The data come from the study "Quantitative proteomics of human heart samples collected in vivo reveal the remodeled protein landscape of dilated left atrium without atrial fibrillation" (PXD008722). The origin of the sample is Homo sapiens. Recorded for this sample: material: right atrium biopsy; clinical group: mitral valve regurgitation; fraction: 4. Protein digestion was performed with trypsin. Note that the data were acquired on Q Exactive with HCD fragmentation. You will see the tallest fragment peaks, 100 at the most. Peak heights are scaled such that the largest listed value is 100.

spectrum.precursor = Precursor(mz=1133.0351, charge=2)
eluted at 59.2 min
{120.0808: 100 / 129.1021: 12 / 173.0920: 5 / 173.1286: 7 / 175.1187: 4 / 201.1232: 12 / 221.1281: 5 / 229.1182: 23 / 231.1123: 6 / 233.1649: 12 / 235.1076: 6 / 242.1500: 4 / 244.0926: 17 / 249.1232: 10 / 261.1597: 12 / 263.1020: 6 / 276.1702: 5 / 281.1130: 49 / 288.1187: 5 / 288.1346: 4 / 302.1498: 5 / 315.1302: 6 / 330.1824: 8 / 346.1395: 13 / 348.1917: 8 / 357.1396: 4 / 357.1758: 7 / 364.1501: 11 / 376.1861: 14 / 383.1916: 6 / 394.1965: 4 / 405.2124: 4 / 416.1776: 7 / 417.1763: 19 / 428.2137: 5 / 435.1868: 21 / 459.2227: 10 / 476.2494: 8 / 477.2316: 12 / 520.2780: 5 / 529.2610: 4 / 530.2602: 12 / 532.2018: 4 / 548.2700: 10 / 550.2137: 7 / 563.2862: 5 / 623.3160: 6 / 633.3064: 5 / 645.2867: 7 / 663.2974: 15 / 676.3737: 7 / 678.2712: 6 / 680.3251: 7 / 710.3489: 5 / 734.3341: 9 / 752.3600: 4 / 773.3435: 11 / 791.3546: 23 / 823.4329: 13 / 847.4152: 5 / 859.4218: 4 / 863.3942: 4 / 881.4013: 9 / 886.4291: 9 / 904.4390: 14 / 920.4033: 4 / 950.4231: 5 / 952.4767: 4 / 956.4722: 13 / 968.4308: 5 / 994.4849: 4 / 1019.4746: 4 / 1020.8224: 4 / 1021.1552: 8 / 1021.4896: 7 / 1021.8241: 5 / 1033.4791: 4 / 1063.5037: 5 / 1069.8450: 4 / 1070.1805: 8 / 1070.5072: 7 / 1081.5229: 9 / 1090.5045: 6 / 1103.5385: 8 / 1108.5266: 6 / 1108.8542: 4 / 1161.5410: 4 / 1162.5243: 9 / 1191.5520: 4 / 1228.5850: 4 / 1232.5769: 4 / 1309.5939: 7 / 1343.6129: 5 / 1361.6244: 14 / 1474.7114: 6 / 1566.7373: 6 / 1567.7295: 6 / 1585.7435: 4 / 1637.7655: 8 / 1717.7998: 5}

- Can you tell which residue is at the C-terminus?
  Aspartate, D.

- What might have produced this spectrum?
  IDFTADQIEEFKEAFSLFD [confident]

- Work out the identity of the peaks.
  y2: 281.1130
y3: 394.1965
y8: 956.4722
y9: 1103.5385
y10: 1232.5769
y11: 1361.6244
y12: 1474.7114
y14: 1717.7998
b2: 229.1182
b3: 376.1861
b4: 477.2316
b5: 548.2700
b6: 663.2974
b7: 791.3546
b8: 904.4390
b9: 1033.4791
b10: 1162.5243
b11: 1309.5939
b13: 1566.7373
b14: 1637.7655
y2-18: 263.1020
y11-18: 1343.6129
y13-17: 1585.7435
b4-18: 459.2227
b5-18: 530.2602
b6-18: 645.2867
b7-18: 773.3435
b8-18: 886.4291
b12-18(2+): 710.3489
a2: 201.1232
a3: 348.1917
a5: 520.2780
internal TA: 173.0920
internal FT-28: 221.1281
internal FT-18: 231.1123
internal LF-28: 233.1649
internal FS: 235.1076
internal QI: 242.1500
internal DQ: 244.0926
internal FT: 249.1232
internal LF: 261.1597
internal FK: 276.1702
internal TAD: 288.1187
internal ADQ: 315.1302
internal DFT-18: 346.1395
internal DQI: 357.1758
internal DFT: 364.1501
internal EFK: 405.2124
internal TADQ: 416.1776
internal ADQI: 428.2137
internal DFTA: 435.1868
internal FKEA: 476.2494
Imm-F: 120.0808
b13+i: 1567.7295

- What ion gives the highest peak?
  Ion: Imm-F. m/z: 120.0808. Corresponds to the immonium ion of phenylalanine.

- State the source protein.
  Myosin light chain 4 (MYL4, P12829), residues 46 to 64.